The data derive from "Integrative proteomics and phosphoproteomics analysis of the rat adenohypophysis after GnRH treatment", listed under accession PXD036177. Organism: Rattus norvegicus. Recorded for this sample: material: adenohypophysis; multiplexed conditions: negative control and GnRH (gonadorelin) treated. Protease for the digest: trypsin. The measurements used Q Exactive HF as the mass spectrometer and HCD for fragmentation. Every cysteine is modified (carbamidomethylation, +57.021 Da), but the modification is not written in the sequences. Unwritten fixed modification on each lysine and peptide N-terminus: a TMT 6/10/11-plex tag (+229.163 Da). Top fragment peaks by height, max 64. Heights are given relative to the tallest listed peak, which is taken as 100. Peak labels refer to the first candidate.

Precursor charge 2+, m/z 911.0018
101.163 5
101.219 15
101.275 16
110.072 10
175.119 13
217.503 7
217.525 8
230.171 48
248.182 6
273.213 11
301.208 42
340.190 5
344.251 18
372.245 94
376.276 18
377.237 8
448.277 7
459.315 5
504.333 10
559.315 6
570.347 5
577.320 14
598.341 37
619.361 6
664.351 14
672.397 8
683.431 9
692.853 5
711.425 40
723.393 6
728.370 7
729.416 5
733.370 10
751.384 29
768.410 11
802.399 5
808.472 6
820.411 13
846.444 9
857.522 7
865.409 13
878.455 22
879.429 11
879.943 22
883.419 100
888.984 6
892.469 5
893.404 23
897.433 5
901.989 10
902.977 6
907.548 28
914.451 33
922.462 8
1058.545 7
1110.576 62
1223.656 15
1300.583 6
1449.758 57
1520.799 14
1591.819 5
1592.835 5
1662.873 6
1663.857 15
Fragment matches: 175.12 y1, 914.45 y10, 1110.58 y12, 1223.66 y13, 1449.76 y15, 1520.80 y16, 301.21 b1, 372.25 b2, 598.34 b4, 711.43 b5, 808.47 b6, 907.55 b7, 897.43 y10-NH3, 273.21 a1, 344.25 a2, 570.35 a4, 683.43 a5, 901.99 prec-H2O^2, 340.19 internal-PEL, 230.17 tag ion
Potential peptides:
#1 AAPELPVPTGGPMAGAR (prob. 90%)
Precursor mass error: +4.0 ppm
Backbone bonds with an ion: 7 of 16
From protein: V-type proton ATPase subunit B, brain isoform (Atp6v1b2, P62815)
Location: 13-29
Observed mass: 1819.989 Da
Cleavage: one end was not made by the enzyme
Stretches of unproven order: P3-E4, P8-A16